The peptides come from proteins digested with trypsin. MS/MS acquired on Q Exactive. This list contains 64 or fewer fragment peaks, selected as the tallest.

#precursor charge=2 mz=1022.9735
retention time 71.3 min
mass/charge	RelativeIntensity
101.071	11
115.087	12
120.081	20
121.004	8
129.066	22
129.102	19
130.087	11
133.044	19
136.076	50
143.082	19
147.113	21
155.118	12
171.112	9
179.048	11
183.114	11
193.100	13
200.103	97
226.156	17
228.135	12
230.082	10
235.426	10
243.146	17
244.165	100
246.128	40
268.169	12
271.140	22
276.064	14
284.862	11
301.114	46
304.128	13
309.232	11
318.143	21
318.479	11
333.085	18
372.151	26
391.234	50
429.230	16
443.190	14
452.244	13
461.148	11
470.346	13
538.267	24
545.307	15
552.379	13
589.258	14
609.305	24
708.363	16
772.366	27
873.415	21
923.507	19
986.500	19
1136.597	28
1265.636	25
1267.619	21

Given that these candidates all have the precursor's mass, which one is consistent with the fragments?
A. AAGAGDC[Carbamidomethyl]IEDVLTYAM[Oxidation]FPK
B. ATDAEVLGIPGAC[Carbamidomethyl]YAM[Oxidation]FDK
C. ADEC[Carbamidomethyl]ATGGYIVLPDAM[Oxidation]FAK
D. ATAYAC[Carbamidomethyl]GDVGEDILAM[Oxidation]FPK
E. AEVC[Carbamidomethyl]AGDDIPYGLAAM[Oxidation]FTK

A: AAGAGDC[Carbamidomethyl]IEDVLTYAM[Oxidation]FPK. The counts of b and y ions that match are 12 for A, 1 for B, 1 for C, 5 for D and 2 for E.

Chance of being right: 0.99
Identified fragments:
m/z 244.165: y2
m/z 200.103: b3
m/z 136.076: Imm-Y
m/z 391.234: y3
m/z 301.114: GAGD internal
m/z 1136.597: y10-CH4SO
m/z 772.366: y6
m/z 1265.636: y11-CH4SO
m/z 538.267: y4
m/z 609.305: y5
m/z 129.066: AG internal
m/z 271.140: b4
m/z 873.415: y7
m/z 147.113: y1
m/z 120.081: Imm-F
m/z 143.082: b2
m/z 986.500: y8
m/z 133.044: Imm-C(cam)
m/z 129.102: y1-H2O
m/z 333.085: GDC[Carbamidomethyl] internal
m/z 226.156: y2-H2O
m/z 243.146: a4
m/z 545.307: y5-CH4SO
m/z 443.190: b6
m/z 276.064: DC[Carbamidomethyl] internal
m/z 115.087: a2
m/z 101.071: AG-CO internal
m/z 130.087: y1-NH3